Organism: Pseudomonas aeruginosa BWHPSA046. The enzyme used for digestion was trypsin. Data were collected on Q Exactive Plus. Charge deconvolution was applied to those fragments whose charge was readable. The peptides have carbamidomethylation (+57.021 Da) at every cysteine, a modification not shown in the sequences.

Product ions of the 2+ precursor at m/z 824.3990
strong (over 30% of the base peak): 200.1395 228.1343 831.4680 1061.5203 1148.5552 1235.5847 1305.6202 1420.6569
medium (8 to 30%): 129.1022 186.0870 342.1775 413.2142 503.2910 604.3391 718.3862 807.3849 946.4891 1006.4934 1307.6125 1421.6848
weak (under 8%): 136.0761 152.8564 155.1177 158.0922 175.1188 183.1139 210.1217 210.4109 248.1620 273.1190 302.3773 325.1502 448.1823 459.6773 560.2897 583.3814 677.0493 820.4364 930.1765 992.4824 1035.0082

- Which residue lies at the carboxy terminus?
  That is arginine (R).

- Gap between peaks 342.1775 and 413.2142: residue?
  A residue mass of 71.0371, that of alanine (A), matches the observed gap of 71.0367.

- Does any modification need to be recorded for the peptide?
  Yes. Modification(s): deamidation on N7.

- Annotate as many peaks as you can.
  y1-NH3 = 158.0922 | y1 = 175.1188 | int NA = 186.0870 | a2 = 200.1395 | b2-H2O = 210.1217 | b2 = 228.1343 | int NAS = 273.1190 | b3-NH3 = 325.1502 | b3 = 342.1775 | b4 = 413.2142 | y4 = 503.2910 | y5 = 604.3391 | y6 = 718.3862 | y7 = 831.4680 | y8 = 946.4891 | y9 = 1061.5203 | y10 = 1148.5552 | y11 = 1235.5847 | y13 = 1420.6569

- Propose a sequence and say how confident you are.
    NLNASSN[+0.9840]DLNTSLQR | confident

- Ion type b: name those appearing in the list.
  b2, b3 and b4.

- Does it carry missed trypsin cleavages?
  Zero missed sites.